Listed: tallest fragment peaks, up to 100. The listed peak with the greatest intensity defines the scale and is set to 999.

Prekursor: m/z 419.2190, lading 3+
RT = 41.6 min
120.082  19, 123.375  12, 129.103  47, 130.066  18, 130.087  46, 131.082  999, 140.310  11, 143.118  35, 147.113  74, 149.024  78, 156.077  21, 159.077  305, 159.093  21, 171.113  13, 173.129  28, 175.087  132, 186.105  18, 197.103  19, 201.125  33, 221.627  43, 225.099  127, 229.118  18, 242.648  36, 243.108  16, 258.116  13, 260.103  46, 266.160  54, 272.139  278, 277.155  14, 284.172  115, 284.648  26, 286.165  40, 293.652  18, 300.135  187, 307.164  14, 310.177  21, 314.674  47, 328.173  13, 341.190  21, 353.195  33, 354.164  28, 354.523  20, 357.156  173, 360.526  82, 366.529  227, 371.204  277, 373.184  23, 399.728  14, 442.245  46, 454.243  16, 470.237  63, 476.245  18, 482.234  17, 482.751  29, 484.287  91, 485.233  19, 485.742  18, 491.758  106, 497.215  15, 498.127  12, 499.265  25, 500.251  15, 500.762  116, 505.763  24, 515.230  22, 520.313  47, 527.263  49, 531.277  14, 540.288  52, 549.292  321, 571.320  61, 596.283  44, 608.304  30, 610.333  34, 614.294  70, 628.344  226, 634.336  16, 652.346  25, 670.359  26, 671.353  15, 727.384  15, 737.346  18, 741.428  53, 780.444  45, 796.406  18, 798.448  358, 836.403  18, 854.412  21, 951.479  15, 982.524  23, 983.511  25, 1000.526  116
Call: SAPW[Oxidation]GLGSISHK
Est. probability: 0.90
Mods: oxidation on W4; Elemental formula: C56H86N16O17; Calculated mass: 1254.6357 Da; Error: -0.4 ppm; Share of listed intensity explained: 80%; Organism: Aspergillus oryzae; Observed mass: 1254.635 Da
Interpreted peaks: a2 131.082, y8 798.448, y10++ 549.292, b2 159.077, internal PW[Oxidation]-CO 272.139, y3 371.204, y10+++ 366.529, y6 628.344, internal PW[Oxidation] 300.135, internal PW[Oxidation]G 357.156, internal SH 225.099, y9++ 500.762, y9 1000.526, y2 284.172, y9-H2O++ 491.758, y4 484.287, y1 147.113, internal PW[Oxidation]GLGS 614.294, internal PW[Oxidation]GL 470.237, y5 571.320, y2-H2O 266.160, y7 741.428, y10-H2O++ 540.288, internal PW[Oxidation]GLG 527.263, y6++ 314.674, y1-H2O 129.103, y1-NH3 130.087, internal W[Oxidation]G 260.103, y8-H2O 780.444, y5++ 286.165, y4++ 242.648, internal GL-CO 143.118, y6-H2O 610.333, y3-H2O 353.195, internal SI 201.125, internal SI-CO 173.129, b5 515.230, imm W 159.093, internal SH-CO 197.103, y3++ 186.105, b5-H2O 497.215, y8++ 399.728, y5-H2O++ 277.155, internal GL 171.113

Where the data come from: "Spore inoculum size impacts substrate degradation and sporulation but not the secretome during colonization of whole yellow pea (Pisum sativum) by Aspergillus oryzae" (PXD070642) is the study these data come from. Species in the dataset: Lathyrus oleraceus and Aspergillus oryzae RIB40. Aqueous extracts of colonized peas; SDC lysis, TCEP/CAA reduction-alkylation, Lys-C/trypsin digestion, C18 cleanup; nanoLC C18 85 min gradient, Orbitrap Exploris 480 DDA HCD, technical triplicates. Recorded for this sample: material: aqueous extract of colonized pea; time: 7 days; medium: whole yellow pea (solid-state fermentation). enzyme=trypsin. Acquired on Orbitrap Exploris 480.